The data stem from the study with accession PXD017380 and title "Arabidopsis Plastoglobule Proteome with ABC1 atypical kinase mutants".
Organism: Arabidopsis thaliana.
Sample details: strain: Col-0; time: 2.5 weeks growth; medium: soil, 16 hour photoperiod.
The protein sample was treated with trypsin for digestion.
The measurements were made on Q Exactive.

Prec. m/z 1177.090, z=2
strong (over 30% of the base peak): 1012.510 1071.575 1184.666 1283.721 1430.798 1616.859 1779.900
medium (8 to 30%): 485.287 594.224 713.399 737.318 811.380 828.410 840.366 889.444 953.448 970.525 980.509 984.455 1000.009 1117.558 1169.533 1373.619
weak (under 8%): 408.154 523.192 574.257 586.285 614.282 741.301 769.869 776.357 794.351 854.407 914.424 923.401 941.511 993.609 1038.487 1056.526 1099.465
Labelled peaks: 970.525 = y8, 1071.575 = y9 +T, 1184.666 = y10 +L, 1283.721 = y11 +V, 1430.798 = y12 +F, 1616.859 = y14 +GE, 1779.900 = y15 +Y, 1012.510 = y17^2 +PM[Oxidation], 574.257 = b5, 737.318 = b6 +Y, 794.351 = b7 +G, 1169.533 = b10 +EFV, 980.509 = y17-64^2, 1117.558 = y19-18^2, 523.192 = internal DPM[Oxidation]Y, 594.224 = internal PM[Oxidation]YGE
Ranking:
  TLDPM[Oxidation]YGEFVLTQENIEIPK: 80%
  TLDP[Oxidation]MYGEFVLTQENIEIPK: 10%
Measured neutral mass: 2352.165 Da